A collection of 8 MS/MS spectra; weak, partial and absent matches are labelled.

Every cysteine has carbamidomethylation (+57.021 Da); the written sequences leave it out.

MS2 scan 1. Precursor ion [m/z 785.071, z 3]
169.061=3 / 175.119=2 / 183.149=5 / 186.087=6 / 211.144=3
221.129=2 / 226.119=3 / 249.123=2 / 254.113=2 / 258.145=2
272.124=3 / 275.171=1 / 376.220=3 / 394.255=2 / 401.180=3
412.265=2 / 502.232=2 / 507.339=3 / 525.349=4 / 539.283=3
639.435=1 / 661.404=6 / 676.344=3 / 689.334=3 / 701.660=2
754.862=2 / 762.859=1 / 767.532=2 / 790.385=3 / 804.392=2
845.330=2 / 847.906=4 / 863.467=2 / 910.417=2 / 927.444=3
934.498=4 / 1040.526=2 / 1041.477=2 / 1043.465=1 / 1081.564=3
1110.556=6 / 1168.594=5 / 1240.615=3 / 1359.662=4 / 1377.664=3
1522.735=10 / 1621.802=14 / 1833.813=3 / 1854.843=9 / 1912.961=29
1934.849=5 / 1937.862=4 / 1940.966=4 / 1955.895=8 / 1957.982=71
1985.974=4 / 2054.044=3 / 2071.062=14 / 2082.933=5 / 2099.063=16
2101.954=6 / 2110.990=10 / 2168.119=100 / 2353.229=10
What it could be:
- GQPLE(-18.01)PKVYTMGPPREELSSR (35%)
- something else (65%)
What each peak is:
2168.119 y19
1957.982 y17
1621.802 y14
2071.062 y18
1522.735 y13
186.087 b2
1110.556 y10-NH3
183.149 int(PL-CO)
1359.662 y12
1940.966 y17-NH3
1240.615 y11-H2O
169.061 b2-NH3
2054.044 y18-NH3
211.144 int(PL)
226.119 int(QP)
175.119 y1

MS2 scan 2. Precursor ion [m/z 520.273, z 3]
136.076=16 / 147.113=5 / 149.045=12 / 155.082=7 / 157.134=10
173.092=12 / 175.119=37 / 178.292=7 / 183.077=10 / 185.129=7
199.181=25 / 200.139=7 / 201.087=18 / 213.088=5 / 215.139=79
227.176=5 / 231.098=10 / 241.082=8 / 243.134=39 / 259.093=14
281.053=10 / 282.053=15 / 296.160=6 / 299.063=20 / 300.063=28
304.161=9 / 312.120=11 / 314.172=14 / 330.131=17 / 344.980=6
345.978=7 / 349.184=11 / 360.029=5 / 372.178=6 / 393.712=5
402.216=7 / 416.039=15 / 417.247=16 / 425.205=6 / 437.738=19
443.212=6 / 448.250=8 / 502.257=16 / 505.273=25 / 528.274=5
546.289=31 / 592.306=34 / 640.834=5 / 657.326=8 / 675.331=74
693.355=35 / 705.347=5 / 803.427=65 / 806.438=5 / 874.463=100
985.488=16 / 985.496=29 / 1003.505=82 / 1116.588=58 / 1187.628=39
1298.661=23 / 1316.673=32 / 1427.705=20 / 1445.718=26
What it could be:
- LEEALEAKEELER (99%)
Modified residues: none
What each peak is:
874.463 y7
1003.505 y8
215.139 a2
675.331 y5
803.427 y6
1116.588 y9
243.134 b2
1187.628 y10
175.119 y1
1316.673 y11
546.289 y4
985.496 y8-H2O
1445.718 y12
1298.661 y11-H2O
1427.705 y12-H2O
437.738 y7++
201.087 int(EA)
330.131 int(EEA)
417.247 y3
502.257 y8++
314.172 int(EAL)
259.093 int(EE)
173.092 int(EA-CO)
312.120 int(EEA-H2O)
157.134 int(AL-CO)
183.077 int(EA-H2O)
231.098 int(EE-CO)
304.161 y2
241.082 int(EE-H2O)
657.326 y5-H2O
402.216 y6++
200.139 int(AK)
185.129 int(AL)
443.212 b4
372.178 b3
425.205 b4-H2O
296.160 int(EAL-H2O)
528.274 y4-H2O

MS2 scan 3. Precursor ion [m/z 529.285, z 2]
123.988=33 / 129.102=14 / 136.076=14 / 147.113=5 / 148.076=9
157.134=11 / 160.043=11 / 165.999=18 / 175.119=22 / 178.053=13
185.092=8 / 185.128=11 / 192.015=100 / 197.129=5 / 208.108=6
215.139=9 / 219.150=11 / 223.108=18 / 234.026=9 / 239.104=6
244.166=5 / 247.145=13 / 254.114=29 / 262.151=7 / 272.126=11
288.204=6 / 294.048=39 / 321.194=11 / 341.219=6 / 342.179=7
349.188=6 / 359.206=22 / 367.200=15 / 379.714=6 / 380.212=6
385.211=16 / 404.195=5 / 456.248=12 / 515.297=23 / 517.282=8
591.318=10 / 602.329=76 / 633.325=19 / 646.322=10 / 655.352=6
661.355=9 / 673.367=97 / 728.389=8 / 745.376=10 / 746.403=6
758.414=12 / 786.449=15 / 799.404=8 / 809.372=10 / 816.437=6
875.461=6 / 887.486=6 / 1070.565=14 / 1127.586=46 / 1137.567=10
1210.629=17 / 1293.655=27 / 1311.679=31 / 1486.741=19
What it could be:
- T(-18.01)STLASGVPSR (45%)
- TS(-18.01)TLASGVPSR (35%)
- TST(-18.01)LASGVPSR (10%)
What each peak is for the first candidate:
673.367 y7
602.329 y6
254.114 b3-H2O
515.297 y5
359.206 y3
175.119 y1
385.211 b4
367.200 b4-H2O
786.449 y8
456.248 b5
272.126 b3
342.179 y3-NH3
262.151 y2
655.352 y7-H2O

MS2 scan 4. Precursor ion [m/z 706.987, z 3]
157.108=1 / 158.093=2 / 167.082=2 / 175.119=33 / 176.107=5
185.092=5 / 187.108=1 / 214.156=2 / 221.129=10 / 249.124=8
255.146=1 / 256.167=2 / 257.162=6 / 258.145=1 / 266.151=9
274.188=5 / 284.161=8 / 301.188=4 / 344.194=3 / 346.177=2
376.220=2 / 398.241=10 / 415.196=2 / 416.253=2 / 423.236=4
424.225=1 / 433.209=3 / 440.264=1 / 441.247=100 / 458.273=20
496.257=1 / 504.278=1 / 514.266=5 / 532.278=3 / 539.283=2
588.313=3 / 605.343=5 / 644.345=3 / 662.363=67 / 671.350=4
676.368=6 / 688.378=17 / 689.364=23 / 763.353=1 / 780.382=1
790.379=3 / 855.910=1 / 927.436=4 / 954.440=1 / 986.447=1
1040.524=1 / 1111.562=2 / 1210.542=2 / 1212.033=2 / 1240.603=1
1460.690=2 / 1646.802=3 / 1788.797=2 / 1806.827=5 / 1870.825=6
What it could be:
- FTCSVM(+15.99)HEALHNHYTQK (85%)
- something else (15%)
Modified residues: oxidation on M6
What each peak is:
221.129 a2
249.124 b2
1870.825 y15
257.162 y2-H2O
1806.827 y15-CH4SO
927.436 y7
790.379 y6
1646.802 y14-CH4SO
539.283 y4
376.220 y3
1460.690 y12-CH4SO
1111.562 y9
855.910 y14++
954.440 y16-CH4SO++
258.145 y2-NH3
1240.603 y10
1040.524 y8
986.447 y16++

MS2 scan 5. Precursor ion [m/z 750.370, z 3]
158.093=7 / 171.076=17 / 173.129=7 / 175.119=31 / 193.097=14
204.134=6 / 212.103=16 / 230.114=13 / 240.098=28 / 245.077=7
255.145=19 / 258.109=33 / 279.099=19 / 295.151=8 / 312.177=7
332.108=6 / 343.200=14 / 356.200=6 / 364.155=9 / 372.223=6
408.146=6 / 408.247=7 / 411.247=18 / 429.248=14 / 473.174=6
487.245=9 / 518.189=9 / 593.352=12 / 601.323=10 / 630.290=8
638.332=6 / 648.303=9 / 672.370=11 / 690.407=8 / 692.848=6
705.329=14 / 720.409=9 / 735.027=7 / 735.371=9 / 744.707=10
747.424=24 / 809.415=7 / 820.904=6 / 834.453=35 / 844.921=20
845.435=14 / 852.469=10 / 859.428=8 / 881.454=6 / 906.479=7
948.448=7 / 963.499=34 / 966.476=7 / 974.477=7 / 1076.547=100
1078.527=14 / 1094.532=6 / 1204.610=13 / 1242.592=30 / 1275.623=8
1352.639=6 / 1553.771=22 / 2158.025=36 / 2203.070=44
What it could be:
- GYP(+15.99)GSIGPTGAAGAP(+15.99)GPHGSVGPAGK (35%)
- something else (65%)
What each peak is:
1076.547 y12
963.499 y11
258.109 int(P(+15.99)GS)
240.098 int(P(+15.99)GS-H2O)
212.103 int(TGA-H2O)
429.248 y5
193.097 a2
1204.610 y14
230.114 int(TGA)
672.370 y8
744.707 prec-NH3+++
648.303 b7
630.290 b7-H2O
1275.623 y15
906.479 y10
974.477 b11
809.415 y9
638.332 y15++
372.223 y4
204.134 y2
820.904 y20-H2O++

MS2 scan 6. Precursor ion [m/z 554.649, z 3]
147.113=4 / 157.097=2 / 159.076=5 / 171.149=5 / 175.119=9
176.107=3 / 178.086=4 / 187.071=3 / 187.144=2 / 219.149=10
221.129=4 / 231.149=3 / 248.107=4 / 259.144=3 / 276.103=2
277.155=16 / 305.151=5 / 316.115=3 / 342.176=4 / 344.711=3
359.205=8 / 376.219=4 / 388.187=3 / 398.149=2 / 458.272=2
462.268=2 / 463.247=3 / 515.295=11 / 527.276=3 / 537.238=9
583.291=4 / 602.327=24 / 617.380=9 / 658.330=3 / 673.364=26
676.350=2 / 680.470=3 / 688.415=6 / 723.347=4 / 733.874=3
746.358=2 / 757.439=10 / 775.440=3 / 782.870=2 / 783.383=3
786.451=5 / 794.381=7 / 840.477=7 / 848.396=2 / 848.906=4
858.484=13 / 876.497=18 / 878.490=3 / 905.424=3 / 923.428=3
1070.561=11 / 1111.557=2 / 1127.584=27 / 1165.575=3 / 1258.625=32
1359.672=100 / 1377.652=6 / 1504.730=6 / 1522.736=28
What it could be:
- GLIYR(+14.02)ASTLASGVPSR (80%)
- something else (20%)
What each peak is:
673.364 y7
602.327 y6
876.497 b8
858.484 b8-H2O
515.295 y5
757.439 b7-H2O
175.119 y1
617.380 b5
359.205 y3
688.415 b6
786.451 y8
221.129 y4-NH3++
342.176 y3-NH3
344.711 b6++
775.440 b7
458.272 y4

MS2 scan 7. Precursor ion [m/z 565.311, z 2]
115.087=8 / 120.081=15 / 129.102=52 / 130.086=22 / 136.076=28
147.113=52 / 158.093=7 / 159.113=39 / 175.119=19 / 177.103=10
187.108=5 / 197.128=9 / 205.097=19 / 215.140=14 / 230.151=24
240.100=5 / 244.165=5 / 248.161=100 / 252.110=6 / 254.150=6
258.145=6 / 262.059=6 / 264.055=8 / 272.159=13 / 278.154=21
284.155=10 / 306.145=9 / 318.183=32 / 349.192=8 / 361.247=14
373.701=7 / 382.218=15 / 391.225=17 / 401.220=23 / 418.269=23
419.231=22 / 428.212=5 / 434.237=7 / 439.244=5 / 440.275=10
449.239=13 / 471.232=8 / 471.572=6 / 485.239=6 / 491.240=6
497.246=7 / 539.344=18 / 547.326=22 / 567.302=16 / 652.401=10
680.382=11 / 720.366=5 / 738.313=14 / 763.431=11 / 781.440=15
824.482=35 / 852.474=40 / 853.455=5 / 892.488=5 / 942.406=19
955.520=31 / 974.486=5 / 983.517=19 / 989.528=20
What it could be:
- (+26.02)-RQQQLTAMK (50%)
- something else (50%)
What each peak is:
147.113 y1
129.102 y1-H2O
852.474 b7
824.482 a7
955.520 a8
401.220 y7-H2O++
130.086 y1-NH3
278.154 y2
983.517 b8
391.225 b6++
567.302 b4
382.218 b6-H2O++
781.440 b6
680.382 b5
763.431 b6-H2O
284.155 b4++
349.192 y3
439.244 b3

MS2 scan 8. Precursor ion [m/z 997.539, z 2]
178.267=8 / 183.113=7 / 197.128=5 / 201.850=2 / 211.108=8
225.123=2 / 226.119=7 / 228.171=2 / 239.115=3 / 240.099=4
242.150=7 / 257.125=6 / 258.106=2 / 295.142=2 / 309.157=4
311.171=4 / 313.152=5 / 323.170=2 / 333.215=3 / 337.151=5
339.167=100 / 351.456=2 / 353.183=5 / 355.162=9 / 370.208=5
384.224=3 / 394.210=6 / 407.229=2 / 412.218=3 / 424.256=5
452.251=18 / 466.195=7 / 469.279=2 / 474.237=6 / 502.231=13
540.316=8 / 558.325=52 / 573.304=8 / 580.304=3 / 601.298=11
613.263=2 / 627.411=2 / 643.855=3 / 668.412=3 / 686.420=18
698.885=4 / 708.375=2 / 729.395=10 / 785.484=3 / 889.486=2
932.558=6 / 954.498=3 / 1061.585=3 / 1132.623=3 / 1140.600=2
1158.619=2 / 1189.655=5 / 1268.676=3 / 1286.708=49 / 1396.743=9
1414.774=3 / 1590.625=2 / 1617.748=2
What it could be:
- Q(-17.03)VQLQQSGSELVRPGASVK (25%)
- QVQLQ(-17.03)QSGSELVRPGASVK (10%)
- QVQ(-17.03)LQQSGSELVRPGASVK (5%)
- something else (60%)
What each peak is for the first candidate:
339.167 b3
558.325 y6
1286.708 y13
452.251 b4
1396.743 y14-H2O
540.316 y6-H2O
211.108 b2
242.150 int(QL)
183.113 a2
226.119 int(PGA)
257.125 int(QQ)
424.256 a4
313.152 int(PGAS)
370.208 int(QLQ)
311.171 a3
698.885 y14-H2O++
643.855 y13++
412.218 int(PGASV)
580.304 b5
1414.774 y14
333.215 y3
469.279 int(VQLQ)
708.375 b6
228.171 y2-H2O

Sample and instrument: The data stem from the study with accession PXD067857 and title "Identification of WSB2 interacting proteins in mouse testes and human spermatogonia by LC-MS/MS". The study covers Homo sapiens and Mus musculus. The digestion used trypsin. Instrument used: Orbitrap Fusion Lumos. Peaks come from MaxQuant's processed lists, in which most multiply charged fragments are given as 1+.